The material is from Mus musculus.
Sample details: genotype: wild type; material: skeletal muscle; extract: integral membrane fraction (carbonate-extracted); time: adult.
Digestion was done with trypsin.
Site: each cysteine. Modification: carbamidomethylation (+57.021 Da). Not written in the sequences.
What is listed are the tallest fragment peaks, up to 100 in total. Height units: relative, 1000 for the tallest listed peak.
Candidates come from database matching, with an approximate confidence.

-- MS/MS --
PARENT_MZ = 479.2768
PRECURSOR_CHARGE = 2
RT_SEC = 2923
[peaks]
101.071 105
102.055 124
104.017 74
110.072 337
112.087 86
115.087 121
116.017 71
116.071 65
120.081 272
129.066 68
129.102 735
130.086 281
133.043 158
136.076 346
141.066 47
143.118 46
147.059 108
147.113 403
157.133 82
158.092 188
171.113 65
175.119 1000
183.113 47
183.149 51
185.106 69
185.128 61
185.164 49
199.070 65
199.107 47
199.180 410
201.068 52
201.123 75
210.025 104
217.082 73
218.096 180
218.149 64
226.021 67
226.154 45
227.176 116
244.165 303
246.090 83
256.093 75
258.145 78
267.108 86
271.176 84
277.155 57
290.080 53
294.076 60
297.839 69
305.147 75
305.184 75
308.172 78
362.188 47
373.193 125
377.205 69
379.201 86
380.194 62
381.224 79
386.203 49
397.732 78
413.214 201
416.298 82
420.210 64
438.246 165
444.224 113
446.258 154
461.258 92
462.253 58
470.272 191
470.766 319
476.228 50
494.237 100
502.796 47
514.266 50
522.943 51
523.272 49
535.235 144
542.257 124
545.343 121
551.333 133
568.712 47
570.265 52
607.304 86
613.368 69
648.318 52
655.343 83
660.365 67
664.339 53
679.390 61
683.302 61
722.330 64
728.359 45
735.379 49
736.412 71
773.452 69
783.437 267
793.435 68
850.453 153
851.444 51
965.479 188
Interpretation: (+27.99)-RLDELKR
Match probability: 75%
Could also be: another sequence or form, 25%
Annotation: y(1) (175.119) | y(3) (416.298) | y(4) (545.343) | y(5) (660.365) | y(6) (773.452) | b(1) (185.106) | b(3) (413.214) | b(4) (542.257) | b(5) (655.343) | b(6) (783.437) | y(1)-NH3 (158.092) | a(4) (514.266) | prec-H2O^2+ (470.272) | prec-NH3^2+ (470.766) | E immonium (102.055) | R-NH3 immonium (112.087)